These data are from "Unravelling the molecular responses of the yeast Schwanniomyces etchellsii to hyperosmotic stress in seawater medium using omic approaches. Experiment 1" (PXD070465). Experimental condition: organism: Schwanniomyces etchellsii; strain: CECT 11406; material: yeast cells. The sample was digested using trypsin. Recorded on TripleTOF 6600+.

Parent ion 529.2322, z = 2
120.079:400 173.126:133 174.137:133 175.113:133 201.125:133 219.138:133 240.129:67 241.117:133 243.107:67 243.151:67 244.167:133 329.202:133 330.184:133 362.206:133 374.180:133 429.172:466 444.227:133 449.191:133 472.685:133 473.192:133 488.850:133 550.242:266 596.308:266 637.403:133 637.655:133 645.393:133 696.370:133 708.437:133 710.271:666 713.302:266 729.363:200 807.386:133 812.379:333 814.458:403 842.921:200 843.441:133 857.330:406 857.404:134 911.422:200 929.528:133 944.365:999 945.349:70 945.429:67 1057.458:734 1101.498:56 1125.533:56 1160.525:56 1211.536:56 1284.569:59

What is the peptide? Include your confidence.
{"ISFC(cam)TNC(cam)R": "99%"}

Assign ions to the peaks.
F immonium 120.08; a2 173.13; b2 201.13; b3-H2O 330.18; y6^2 429.17; y3 449.19; y7^2 472.69; y4 550.24; y5 710.27; y6 857.33; y7 944.37; precursor 1057.46

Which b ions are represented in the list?
b2.

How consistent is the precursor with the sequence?
Error in ppm: +1.7 (calculated m/z 529.2313).